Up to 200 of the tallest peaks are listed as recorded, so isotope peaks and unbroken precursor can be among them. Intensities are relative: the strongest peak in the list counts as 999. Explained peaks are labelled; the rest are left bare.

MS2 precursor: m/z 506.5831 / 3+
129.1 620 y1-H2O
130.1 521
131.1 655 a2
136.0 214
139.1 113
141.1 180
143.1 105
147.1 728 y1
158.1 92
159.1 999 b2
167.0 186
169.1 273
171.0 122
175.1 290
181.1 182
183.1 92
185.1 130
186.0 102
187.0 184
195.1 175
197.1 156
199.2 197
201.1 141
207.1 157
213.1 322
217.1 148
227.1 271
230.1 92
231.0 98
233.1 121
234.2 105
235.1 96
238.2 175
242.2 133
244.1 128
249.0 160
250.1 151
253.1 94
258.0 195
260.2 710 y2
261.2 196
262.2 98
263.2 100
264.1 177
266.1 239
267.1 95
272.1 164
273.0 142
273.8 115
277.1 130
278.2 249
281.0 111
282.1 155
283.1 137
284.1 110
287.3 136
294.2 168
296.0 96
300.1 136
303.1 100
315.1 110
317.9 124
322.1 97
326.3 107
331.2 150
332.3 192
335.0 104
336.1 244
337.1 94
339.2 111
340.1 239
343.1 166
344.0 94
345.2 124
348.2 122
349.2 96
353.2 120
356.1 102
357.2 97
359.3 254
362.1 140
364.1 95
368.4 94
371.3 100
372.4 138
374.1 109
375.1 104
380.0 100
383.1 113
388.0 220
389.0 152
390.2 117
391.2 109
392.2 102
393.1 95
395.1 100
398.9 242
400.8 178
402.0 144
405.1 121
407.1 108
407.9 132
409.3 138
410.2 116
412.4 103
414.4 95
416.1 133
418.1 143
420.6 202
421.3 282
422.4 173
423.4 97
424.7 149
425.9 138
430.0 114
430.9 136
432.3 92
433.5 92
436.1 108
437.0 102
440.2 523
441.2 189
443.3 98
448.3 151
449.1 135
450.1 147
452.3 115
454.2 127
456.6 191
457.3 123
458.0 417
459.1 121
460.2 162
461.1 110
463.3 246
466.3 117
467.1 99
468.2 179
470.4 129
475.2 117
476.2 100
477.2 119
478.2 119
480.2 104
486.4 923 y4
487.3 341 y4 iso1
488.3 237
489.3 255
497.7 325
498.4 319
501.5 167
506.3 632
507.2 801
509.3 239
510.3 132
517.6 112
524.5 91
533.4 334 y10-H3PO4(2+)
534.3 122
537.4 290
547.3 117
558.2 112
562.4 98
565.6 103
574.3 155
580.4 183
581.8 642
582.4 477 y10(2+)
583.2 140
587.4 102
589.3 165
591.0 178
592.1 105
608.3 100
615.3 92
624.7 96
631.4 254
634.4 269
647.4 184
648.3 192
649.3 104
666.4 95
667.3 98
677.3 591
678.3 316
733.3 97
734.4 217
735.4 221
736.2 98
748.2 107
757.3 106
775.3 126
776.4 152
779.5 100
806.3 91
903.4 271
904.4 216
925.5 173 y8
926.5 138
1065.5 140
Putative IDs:
- SAVPAS[Phospho]PARDPELK, probability 0.99
Mods: phosphorylation on S6 | Molecular formula: C62H105N18O24P | Calculated monoisotopic mass: 1516.7287 Da | Precursor error: -0.8 ppm | Matched intensity: 16% | Bonds covered: 6 of 13 | Species: Mus musculus | Order taken from the database: S1-A2, V3-P4, A5-S6, P7-D10, P11-E12

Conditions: Sample: Mus musculus. The peptides were measured on Orbitrap Fusion Lumos. Expect fragment mass errors of up to 0.5 m/z.